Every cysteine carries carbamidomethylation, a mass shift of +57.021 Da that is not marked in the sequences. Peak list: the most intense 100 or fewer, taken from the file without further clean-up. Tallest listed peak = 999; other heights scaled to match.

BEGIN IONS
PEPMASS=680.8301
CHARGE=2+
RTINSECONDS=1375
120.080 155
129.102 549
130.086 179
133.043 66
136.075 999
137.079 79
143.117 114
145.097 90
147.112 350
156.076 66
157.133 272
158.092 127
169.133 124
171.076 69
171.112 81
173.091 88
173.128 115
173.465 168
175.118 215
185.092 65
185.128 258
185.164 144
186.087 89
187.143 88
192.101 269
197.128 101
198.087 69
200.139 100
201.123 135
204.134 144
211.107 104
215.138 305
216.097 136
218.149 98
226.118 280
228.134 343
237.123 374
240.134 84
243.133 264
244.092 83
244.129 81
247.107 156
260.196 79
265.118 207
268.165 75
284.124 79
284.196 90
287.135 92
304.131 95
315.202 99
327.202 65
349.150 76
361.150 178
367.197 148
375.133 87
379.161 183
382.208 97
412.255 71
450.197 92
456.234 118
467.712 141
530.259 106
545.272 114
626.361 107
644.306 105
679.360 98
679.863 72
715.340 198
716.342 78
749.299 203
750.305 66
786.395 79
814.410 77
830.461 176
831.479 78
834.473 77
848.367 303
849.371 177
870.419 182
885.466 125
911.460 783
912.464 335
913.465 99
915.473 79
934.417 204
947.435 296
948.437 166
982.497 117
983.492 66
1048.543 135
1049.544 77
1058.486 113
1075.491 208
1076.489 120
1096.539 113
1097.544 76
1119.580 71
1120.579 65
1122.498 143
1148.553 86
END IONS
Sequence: YTNAPVANYYGK (prob. 0.99)
Modifications: none
Error: -0.2 ppm
Matched intensity: 41%
Bonds covered: 10 of 11
Matched peaks: y1-H2O (129.102), y1-NH3 (130.086), Y immonium (136.075), Y immonium M+1 (137.079), y1 (147.112), y2 (204.134), a2 (237.123), b2-H2O (247.107), b2 (265.118), int. APV (268.165), int. TNA (287.135), int. ANY (349.150), b3-H2O (361.150), y3 (367.197), b3 (379.161), int. NAPV (382.208), b4 (450.197), y8++ (456.234), y4 (530.259), int. PVANY (545.272), y5 (644.306), y6 (715.340), y6 M+1 (716.342), y7 (814.410), y8 (911.460), y8 M+1 (912.464), y8 M+2 (913.465), y9 (982.497), y9 M+1 (983.492), y10 (1096.539), y10 M+1 (1097.544)

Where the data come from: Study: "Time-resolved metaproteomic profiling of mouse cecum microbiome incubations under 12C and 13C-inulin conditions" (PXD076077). Proteolysis was carried out with trypsin. Spectra were acquired by HCD fragmentation; the instrument was Orbitrap Fusion.